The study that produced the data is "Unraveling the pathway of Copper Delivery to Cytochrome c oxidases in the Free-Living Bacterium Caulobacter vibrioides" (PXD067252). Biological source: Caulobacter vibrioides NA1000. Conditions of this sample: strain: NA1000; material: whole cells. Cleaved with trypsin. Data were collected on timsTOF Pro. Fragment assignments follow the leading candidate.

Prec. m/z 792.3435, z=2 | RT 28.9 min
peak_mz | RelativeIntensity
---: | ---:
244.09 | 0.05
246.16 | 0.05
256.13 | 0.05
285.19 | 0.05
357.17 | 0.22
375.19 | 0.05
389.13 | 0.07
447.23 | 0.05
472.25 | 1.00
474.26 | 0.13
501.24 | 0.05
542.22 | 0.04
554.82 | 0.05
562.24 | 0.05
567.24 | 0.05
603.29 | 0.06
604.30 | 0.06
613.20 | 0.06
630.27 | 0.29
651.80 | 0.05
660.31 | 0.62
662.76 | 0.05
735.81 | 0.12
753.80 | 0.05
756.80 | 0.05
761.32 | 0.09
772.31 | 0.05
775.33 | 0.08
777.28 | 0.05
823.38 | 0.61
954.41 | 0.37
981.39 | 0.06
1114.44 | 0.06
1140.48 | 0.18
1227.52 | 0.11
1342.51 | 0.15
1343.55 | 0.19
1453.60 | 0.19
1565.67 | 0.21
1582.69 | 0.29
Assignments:
246.16	y2 +AR
472.25	y4 +PE
603.29	y5 +M
660.31	y6 +G
823.38	y7 +Y
954.41	y8 +M
1140.48	y10 +GE
1227.52	y11 +S
735.81	y13++ +QD
357.17	b3 +IQD
501.24	b5 +SG
630.27	b6 +E
761.32	b7 +M
981.39	b9 +YG
562.24	y10-NH3++
662.76	y12-H2O++
389.13	int(DSGE)
Candidates, best first:
* IQDSGEMYGMPEAR [0.99]
Modified residues: none; Monoisotopic mass: 1582.6756 Da; Matched intensity: 66%; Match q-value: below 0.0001; Protein match: Zn-dependent hydrolase, glyoxalase II family (CCNA_01241, A0A0H3C7G9); Species: Caulobacter vibrioides